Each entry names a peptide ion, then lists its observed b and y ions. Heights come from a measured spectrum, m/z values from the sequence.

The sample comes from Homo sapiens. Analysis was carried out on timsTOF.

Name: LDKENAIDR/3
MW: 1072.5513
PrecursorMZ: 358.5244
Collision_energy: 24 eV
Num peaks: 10
290.146 61 y2
403.230 100 y3
423.227 86 y7 2+
474.267 19 y4
480.741 89 y8 2+
486.256 79 b4
588.310 81 y5
600.299 17 b5
671.336 77 b6
717.353 92 y6

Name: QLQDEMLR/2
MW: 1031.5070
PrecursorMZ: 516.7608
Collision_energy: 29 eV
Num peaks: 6
288.203 49 y2
419.243 83 y3
548.286 33 y4
663.313 100 y5
791.372 95 y6
904.456 44 y7

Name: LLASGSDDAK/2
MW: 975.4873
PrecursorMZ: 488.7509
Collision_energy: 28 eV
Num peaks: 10
218.150 2 y2
298.213 3 b3
333.177 6 y3
448.204 5 y4
535.236 7 y5
592.257 10 y6
679.289 23 y7
750.326 100 y8
759.352 4 b8
863.411 16 y9

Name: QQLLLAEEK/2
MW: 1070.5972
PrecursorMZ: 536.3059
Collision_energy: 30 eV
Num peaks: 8
276.155 21 y2
405.198 36 y3
476.235 42 y4
589.319 100 y5
702.403 41 y6
796.456 21 b7
815.487 44 y7
943.546 44 y8

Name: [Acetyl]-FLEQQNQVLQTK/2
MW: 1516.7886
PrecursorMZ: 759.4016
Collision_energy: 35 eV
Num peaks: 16
248.160 65 y2
303.170 58 b2
376.219 47 y3
432.213 52 b3
489.303 70 y4
560.271 36 b4
588.372 34 y5
688.330 66 b5
716.430 49 y6
802.373 86 b6
830.473 57 y7
930.432 56 b7
958.532 52 y8
1029.500 37 b8
1086.590 68 y9
1215.633 100 y10

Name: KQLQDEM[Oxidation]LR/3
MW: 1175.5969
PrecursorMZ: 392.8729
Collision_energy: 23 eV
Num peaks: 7
288.203 49 y2
435.238 73 y3
564.281 29 y4
613.330 48 b5
679.308 100 y5
742.373 8 b6
807.367 37 y6

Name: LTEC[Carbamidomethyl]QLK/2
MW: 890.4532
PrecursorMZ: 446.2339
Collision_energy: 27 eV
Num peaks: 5
388.255 15 y3
548.286 49 y4
632.271 25 b5
677.329 100 y5
778.376 54 y6

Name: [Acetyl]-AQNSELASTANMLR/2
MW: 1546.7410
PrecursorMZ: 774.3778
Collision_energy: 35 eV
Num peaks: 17
356.156 3 b3
419.243 3 y3
443.188 26 b4
533.286 25 y4
572.231 27 b5
604.324 16 y5
685.315 25 b6
705.371 33 y6
756.352 21 b7
792.403 100 y7
843.384 8 b8
863.440 42 y8
976.524 32 y9
1105.567 17 y10
1129.512 13 b11
1192.599 7 y11
1306.642 36 y12